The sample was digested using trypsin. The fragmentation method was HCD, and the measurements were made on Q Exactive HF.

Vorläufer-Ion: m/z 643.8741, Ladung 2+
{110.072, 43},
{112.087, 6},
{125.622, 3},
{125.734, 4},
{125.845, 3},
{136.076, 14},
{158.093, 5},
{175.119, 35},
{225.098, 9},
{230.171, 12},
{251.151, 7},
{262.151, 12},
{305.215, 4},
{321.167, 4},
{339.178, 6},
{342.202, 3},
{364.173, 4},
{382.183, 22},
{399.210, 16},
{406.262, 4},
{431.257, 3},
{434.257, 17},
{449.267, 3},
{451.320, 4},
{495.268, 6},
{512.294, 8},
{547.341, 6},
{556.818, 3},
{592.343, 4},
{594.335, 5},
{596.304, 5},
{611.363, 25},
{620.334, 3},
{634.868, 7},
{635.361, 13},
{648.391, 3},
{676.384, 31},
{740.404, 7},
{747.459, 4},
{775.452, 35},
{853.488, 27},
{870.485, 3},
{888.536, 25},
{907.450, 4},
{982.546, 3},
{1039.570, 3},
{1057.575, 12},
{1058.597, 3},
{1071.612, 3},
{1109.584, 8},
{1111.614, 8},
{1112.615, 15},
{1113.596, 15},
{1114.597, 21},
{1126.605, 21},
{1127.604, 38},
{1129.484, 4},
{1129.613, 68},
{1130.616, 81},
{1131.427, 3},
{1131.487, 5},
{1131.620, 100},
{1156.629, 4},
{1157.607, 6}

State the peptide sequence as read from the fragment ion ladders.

Since the precursor at m/z 643.8741 has charge 2+, its neutral mass is 1285.734 Da.

y series, read from the C-terminus, starting from water plus a proton (19.018):
y1 175.119: +156.101 = R
y2 262.151: +87.032 = S
y3 399.210: +137.059 = H
y4 512.294: +113.084 = L/I
y5 611.363: +99.069 = V
y6 740.404: +129.041 = E
y7 853.488: +113.084 = L/I
How far from the last y ion to MH+? 433.25 = E with the terminal +304.21

Start at 1.007 (a proton) and follow the b series from the N-terminus:
b1 434.257: +433.250 = E with the terminal +304.21
b2 547.341: +113.084 = L/I
b3 676.384: +129.043 = E
b4 775.452: +99.068 = V
b5 888.536: +113.084 = L/I
Spacing between the final b ion and MH+ minus water: 380.19 = residues not identified by this step

For the matched peptide, [TMTpro]-ELEVIHSR, the calculated mass is 1285.731 Da. Note that the steps do not separate L from I.

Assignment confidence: very strong, 99%
Fragment assignments:
y1 175.119
y2 262.151
y3 399.210
y4 512.294
y5 611.363
y6 740.404
y7 853.488
b1 434.257
b2 547.341
b3 676.384
b4 775.452
b5 888.536
b7(2+) 556.818
y1-NH3 158.093
y3-NH3 382.183
y4-NH3 495.268
y5-NH3 594.335
a1 406.262
a3 648.391
a4 747.459
precursor-H2O(2+) 634.868
precursor-NH3(2+) 635.361
internal HS 225.098
internal IH 251.151
internal LEV 342.202
Imm-H 110.072
Imm-R-NH3 112.087
cleaved tag 305.215